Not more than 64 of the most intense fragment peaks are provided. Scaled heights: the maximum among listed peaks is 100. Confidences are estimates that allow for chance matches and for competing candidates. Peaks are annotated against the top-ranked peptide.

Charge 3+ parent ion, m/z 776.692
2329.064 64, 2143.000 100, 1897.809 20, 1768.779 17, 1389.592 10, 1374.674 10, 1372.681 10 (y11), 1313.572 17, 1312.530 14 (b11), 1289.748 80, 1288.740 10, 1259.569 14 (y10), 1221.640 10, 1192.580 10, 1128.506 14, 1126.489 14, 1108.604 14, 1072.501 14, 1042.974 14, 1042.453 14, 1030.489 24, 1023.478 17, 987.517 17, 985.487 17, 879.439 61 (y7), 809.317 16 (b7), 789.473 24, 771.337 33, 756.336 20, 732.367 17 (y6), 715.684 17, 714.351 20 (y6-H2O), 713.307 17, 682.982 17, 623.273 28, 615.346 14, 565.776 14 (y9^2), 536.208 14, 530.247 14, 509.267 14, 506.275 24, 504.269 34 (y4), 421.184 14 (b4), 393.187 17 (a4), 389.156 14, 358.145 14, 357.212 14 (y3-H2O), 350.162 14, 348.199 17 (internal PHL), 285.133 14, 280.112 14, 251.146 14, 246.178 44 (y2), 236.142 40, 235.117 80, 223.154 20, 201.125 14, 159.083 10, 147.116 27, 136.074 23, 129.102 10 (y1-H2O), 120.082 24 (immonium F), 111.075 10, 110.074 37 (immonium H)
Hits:
  ADPHLC[Carbamidomethyl]DFLENHFLDEEVK: 0.99
Mods: carbamidomethylation on C6; Calculated mass: 2327.0528 Da; Share of listed intensity explained: 26%; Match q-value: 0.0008; Residues the ladder does not order: A1-H4, L5-D7, L14-D15, V18-K19

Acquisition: Sampled organism(s): Sus scrofa domesticus. Experimental condition: material: spermatozoa. Proteolysis: trypsin. The mass spectrometer used for acquisition was TripleTOF 5600.